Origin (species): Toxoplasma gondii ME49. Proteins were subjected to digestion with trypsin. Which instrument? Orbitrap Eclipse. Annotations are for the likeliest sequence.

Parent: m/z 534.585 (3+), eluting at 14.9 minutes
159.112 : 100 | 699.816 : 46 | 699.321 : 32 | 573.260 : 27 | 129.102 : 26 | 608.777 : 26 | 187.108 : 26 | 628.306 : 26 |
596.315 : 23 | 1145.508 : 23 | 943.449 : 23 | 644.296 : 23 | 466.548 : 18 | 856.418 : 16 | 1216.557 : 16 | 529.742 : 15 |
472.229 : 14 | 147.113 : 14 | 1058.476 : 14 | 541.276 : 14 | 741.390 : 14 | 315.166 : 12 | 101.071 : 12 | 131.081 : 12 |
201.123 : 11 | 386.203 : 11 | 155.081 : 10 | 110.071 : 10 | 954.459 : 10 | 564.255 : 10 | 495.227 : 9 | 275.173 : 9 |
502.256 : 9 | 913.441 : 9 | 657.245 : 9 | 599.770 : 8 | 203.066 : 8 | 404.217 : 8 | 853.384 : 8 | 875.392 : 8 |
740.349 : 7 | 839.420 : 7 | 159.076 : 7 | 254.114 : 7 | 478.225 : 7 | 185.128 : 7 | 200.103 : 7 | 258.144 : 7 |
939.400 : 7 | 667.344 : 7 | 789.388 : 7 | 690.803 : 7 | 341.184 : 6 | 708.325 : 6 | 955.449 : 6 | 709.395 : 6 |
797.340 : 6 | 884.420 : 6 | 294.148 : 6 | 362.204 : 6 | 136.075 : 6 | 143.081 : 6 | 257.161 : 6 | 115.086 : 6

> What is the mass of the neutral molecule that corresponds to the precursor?
1600.733 Da [(m/z − 1.00728) × 3].

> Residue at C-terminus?
Lysine, symbol K.

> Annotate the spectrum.
immonium Q	101.071
immonium H	110.071
internal AA-CO	115.086
y1-H2O	129.102
internal AS-CO	131.081
internal AA	143.081
y1	147.113
internal AS	159.076
a2	159.112
b2	187.108
internal QA	200.103
internal LS	201.123
internal SD	203.066
y2-H2O	257.161
y2-NH3	258.144
y2	275.173
b3	315.166
b4	386.203
y3	404.217
y8^2	472.229
y9^2	529.742
y4	541.276
y10-H2O^2	564.255
y10^2	573.260
b12^2	599.770
y11^2	608.777
y5	628.306
y12^2	644.296
y13-H2O^2	699.321
y13-NH3^2	699.816
y13^2	708.325
y6	741.390
y7	856.418
y8	943.449
y9	1058.476
y10	1145.508
y11	1216.557

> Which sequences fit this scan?
  SVQAASDSDLSHEQK, 99%

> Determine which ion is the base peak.
m/z 159.112 = a2; the first 2 residues (SV), charge 1+, minus CO.

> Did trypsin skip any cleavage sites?
No site was missed.